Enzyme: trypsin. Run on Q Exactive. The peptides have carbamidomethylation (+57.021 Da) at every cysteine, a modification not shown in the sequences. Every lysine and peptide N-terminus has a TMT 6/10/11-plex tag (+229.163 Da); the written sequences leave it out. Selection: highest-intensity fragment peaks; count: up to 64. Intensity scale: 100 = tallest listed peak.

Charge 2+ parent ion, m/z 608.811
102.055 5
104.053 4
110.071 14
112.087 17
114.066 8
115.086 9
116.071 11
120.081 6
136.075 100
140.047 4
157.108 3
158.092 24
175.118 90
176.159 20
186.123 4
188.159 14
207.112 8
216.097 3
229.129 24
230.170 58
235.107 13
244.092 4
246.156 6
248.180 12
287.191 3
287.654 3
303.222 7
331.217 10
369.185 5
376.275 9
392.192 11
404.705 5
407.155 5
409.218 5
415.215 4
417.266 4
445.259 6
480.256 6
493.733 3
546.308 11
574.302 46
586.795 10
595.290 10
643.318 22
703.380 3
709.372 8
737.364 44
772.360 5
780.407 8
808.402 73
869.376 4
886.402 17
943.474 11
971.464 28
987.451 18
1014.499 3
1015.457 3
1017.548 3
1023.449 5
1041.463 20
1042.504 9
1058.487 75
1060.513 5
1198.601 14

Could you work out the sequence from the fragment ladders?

From precursor m/z 608.811 and charge 2+, the neutral mass comes to 1215.607 Da.

y ions in order from the C-terminus, measured from water plus a proton (19.018):
y1 175.118: +156.100 = R
y2 246.156: +71.038 = A
y3 409.218: +163.062 = Y
y4 480.256: +71.038 = A
y5 643.318: +163.062 = Y
y6 772.360: +129.042 = E
y7 886.402: +114.042 = N
From: last y ion; to: whole peptide (MH+); difference: 330.21 = T with the terminal +229.16

Stepping through the b ions from the N-terminus, beginning from a proton (1.007):
b1 331.217: +330.210 = T with the terminal +229.16
b2 445.259: +114.042 = N
b3 574.302: +129.043 = E
b4 737.364: +163.062 = Y
b5 808.402: +71.038 = A
b6 971.464: +163.062 = Y
b7 1042.504: +71.040 = A
From the final b ion to the whole peptide (MH+ minus water): 156.10 = R

With a calculated mass of 1215.609 Da, TNEYAYAR is the matched peptide.

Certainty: very high, 99%
Assignments: immonium E = 102.055; immonium R-NH3 = 112.087; immonium Y = 136.075; y1-H2O = 157.108; y1-NH3 = 158.092; y1 = 175.118; internal YA-CO = 207.112; internal NE-CO = 216.097; y2-NH3 = 229.129; intact tag = 230.170; internal YA = 235.107; internal NE = 244.092; y2 = 246.156; a1 = 303.222; b1 = 331.217; y3-NH3 = 392.192; internal NEY = 407.155; y3 = 409.218; a2 = 417.266; b2 = 445.259; y4 = 480.256; a3 = 546.308; b3 = 574.302; y5 = 643.318; a4 = 709.372; b4 = 737.364; y6 = 772.360; a5 = 780.407; b5 = 808.402; y7-NH3 = 869.376; y7 = 886.402; a6 = 943.474; b6 = 971.464; b7 = 1042.504